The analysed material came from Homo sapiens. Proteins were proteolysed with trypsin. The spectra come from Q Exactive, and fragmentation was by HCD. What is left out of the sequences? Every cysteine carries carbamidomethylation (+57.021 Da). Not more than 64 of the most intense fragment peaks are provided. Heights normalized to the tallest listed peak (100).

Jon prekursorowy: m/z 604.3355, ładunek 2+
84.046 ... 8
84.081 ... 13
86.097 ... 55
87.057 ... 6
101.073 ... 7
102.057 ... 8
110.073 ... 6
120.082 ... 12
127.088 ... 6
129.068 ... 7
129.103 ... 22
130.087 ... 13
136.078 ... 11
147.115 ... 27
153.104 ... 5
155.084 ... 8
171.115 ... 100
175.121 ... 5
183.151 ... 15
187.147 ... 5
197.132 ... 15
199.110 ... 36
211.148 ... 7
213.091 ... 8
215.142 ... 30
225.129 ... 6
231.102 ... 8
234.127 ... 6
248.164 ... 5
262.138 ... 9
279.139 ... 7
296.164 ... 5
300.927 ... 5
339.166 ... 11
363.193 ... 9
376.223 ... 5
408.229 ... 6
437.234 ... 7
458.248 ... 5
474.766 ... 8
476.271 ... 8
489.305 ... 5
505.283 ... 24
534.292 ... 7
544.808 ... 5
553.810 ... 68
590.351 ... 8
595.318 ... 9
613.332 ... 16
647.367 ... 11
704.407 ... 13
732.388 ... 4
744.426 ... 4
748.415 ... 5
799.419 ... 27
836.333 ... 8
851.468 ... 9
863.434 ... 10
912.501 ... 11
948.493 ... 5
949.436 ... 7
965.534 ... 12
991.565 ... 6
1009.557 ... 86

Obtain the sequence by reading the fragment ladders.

For precursor m/z 604.3355 and charge 2+: neutral mass 1206.656 Da.

From a start of water plus a proton (19.018), the y ions read from the C-terminal end:
y1 147.115: +128.097 = K
y2 262.138: +115.023 = D
y3 363.193: +101.055 = T
y4 476.271: +113.078 = L/I
y5 613.332: +137.061 = H
y6 799.419: +186.087 = W
y7 912.501: +113.082 = L/I
y8 1009.557: +97.056 = P
From the final y ion to the whole peptide (MH+): 198.11 = a gap that could be P + T

From the N-terminus, the b series, with one proton (1.007) as its origin:
b2 199.110: +198.103 = a gap that could be P + T
b3 296.164: +97.054 = P
b? 732.388: +436.224 = unidentified residues

That gives (198.103 Da)PLWHLTDK; these steps do not settle the rest. Any L could be I.

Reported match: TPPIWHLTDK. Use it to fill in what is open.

TP accounts for the 198.103 gap (calc. 198.100).
Whole peptide: calculated 1206.640 Da, measured 1206.656.

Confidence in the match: 99%
Ions assigned: immonium K-17 = 84.081, immonium L/I = 86.097, immonium H = 110.073, y1-18 = 129.103, y1-17 = 130.087, y1 = 147.115, a2 = 171.115, int. PI-28 = 183.151, int. LT-28 = 187.147, int. LT-18 = 197.132, b2 = 199.110, int. PI = 211.148, int. LT = 215.142, y2 = 262.138, b3 = 296.164, y3 = 363.193, int. IWH = 437.234, y4 = 476.271, y8^2+ = 505.283, int. PIWH = 534.292, y9-18^2+ = 544.808, y9^2+ = 553.810, prec-18^2+ = 595.318, y5 = 613.332, b6 = 732.388, int. PPIWHL = 744.426, y6 = 799.419, y7 = 912.501, y8-18 = 991.565, y8 = 1009.557